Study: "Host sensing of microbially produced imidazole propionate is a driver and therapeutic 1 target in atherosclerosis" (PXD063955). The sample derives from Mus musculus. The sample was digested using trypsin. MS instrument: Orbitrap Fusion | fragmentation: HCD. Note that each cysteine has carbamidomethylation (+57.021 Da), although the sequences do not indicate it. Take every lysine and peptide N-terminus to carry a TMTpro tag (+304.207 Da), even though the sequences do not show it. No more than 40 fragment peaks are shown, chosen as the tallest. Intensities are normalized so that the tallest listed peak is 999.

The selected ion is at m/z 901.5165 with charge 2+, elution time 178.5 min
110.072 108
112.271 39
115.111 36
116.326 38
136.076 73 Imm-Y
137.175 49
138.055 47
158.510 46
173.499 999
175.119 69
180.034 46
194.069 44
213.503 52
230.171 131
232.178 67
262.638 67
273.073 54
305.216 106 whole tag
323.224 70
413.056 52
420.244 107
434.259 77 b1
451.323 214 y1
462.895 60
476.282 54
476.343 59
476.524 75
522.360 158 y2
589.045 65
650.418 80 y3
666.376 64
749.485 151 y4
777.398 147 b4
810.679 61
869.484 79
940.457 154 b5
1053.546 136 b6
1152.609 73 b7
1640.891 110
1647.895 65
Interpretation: EIDDYIVQAK [near certain]
Modifications: only the fixed ones
Molecular formula: C69[13C]14H134N14[15N]4O25
Calculated monoisotopic mass: 1801.0119 Da
Explained intensity: 33%
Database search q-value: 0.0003
From protein: Receptor expression-enhancing protein 3 (Reep3, Q99KK1)
Protein's organism: Mus musculus
Neutral mass: 1801.018 Da
Stretches of unproven order: I2-D4